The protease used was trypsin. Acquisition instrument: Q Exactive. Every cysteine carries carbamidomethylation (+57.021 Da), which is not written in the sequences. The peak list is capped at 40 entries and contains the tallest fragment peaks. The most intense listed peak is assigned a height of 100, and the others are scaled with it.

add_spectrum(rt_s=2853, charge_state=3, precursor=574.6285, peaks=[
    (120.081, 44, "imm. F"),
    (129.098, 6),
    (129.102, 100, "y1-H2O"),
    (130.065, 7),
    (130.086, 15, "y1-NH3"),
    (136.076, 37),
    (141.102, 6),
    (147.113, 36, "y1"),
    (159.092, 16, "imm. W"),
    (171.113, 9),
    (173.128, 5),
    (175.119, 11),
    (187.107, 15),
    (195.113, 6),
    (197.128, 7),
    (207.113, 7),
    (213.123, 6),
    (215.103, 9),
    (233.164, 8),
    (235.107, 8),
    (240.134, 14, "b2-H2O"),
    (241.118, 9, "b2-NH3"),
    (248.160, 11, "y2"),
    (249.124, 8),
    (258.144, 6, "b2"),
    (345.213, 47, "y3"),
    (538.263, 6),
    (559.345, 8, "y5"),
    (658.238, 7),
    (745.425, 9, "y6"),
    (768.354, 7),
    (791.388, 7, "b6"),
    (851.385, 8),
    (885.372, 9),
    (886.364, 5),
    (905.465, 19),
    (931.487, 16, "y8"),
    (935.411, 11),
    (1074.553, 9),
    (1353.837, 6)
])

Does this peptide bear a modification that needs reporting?
No, none to report.

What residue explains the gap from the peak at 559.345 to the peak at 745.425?
The distance between the peaks is 186.080, which fits the residue mass of tryptophan (W), 186.079.

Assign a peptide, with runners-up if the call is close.
* KEFEEKGEWTLPTK - 99%

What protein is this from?
Palmitoyl-protein thioesterase ABHD10, mitochondrial (A0A8P4KE15), residues 204 to 217 (other genes whose proteins hold it: 1).

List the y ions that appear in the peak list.
y1, y2, y3, y5, y6 and y8.

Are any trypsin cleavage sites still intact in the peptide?
Missed sites: 2, after K1 and K6.

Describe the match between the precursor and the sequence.
Calc. m/z 574.6297, error -2.0 ppm.